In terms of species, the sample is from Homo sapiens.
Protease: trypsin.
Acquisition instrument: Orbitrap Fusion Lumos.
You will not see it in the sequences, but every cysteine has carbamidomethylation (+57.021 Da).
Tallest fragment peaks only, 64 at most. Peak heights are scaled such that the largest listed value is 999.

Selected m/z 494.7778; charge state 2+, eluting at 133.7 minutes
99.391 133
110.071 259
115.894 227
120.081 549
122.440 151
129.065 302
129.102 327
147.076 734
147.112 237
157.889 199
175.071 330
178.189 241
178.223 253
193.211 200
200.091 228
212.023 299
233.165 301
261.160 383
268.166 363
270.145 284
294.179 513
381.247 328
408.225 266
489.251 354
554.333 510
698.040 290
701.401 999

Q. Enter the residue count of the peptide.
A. Residues: 8.

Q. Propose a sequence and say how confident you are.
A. SSLFFLFK
Confidence: near certain, 99%

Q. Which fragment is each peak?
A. F immonium = 120.081 | y1-H2O = 129.102 | a2 = 147.076 | y1 = 147.112 | b2 = 175.071 | int. LF-CO = 233.165 | int. LF = 261.160 | b3-H2O = 270.145 | y2 = 294.179 | int. LFF = 408.225 | y4 = 554.333 | y5 = 701.401

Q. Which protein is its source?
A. Armadillo repeat-containing X-linked protein 1 (ARMCX1, Q9P291), residues 415 to 422.

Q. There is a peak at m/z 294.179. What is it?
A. The identity of the m/z 294.179 peak is y2: the last 2 residues (FK), charge 1+.

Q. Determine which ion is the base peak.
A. The peak at m/z 701.401 is the ion y5, which here means the last 5 residues (FFLFK), charge 1+.

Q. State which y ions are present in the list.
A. y1, y2, y4 and y5.